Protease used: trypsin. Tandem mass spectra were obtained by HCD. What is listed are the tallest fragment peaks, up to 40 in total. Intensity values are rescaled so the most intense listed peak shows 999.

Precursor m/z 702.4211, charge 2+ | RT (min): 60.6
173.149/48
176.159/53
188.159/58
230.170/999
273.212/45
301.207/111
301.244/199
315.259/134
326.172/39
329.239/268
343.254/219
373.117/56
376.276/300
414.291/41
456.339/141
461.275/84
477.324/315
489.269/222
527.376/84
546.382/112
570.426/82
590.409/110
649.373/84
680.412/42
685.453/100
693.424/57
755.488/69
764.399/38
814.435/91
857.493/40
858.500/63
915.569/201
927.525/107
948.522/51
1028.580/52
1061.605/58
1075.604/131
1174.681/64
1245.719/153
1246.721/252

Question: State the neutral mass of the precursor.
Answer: 1402.828 Da, where the mass equals 2 times (m/z − 1.00728).

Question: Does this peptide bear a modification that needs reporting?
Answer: Yes. Present: a TMT 6/10/11-plex tag on the N-terminus, carbamidomethylation on C2 and a TMT 6/10/11-plex tag on K8.

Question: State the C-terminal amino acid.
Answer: K, lysine.

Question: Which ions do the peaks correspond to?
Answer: [(376.276, "y1"), (477.324, "y2"), (590.409, "y3"), (915.569, "y6"), (1075.604, "y7"), (329.239, "b1"), (489.269, "b2"), (814.435, "b5"), (927.525, "b6"), (301.244, "a1"), (461.275, "a2"), (326.172, "int. PDL"), (373.117, "int. C[Carbamidomethyl]PD"), (230.170, "tag ion")]

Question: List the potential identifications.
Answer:
- [TMT6plex]-VC[Carbamidomethyl]PDLLTK[TMT6plex], probability 98%

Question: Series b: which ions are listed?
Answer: b1, b2, b5 and b6.

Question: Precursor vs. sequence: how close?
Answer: Compared with the calculated m/z (702.4203), the error amounts to +1.2 ppm.

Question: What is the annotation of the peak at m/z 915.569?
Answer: The peak at m/z 915.569 is y6: the last 6 residues (PDLLTK), charge 1+.

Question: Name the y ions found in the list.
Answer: y1, y2, y3, y6 and y7.